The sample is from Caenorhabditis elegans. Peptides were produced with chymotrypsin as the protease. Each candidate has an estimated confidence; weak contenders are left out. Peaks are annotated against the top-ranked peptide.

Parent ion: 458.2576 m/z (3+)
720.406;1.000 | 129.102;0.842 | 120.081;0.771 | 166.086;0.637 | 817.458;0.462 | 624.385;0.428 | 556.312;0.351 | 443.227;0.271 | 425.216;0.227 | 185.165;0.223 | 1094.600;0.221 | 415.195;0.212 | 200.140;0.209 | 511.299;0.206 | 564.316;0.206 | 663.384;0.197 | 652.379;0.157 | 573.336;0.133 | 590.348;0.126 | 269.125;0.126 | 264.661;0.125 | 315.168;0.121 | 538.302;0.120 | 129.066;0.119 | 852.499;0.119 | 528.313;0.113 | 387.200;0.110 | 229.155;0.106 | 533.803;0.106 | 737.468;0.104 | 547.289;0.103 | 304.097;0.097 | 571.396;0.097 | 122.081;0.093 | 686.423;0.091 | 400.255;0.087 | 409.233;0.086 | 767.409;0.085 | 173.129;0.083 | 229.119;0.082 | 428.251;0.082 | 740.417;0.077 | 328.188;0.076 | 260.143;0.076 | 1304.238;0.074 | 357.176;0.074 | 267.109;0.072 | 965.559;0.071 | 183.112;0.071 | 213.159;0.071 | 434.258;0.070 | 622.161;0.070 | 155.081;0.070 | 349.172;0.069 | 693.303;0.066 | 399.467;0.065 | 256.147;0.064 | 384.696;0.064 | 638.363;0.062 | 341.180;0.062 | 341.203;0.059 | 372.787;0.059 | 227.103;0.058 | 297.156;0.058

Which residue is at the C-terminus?
Phenylalanine [F].

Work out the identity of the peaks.
120.081,immonium F
129.066,b2
155.081,int PG
166.086,y1
200.140,int AK
229.119,int DL
315.168,int AKD
409.233,y7++
425.216,b5-H2O
428.251,int AKDL
443.227,b5
528.313,a6
538.302,b6-H2O
547.289,y4-NH3
556.312,b6
564.316,y4
652.379,int PGVREL
663.384,y5
720.406,y6
817.458,y7
965.559,b10
1094.600,b11

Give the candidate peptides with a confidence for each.
GAAKDLPGVRELF
Match probability: 99%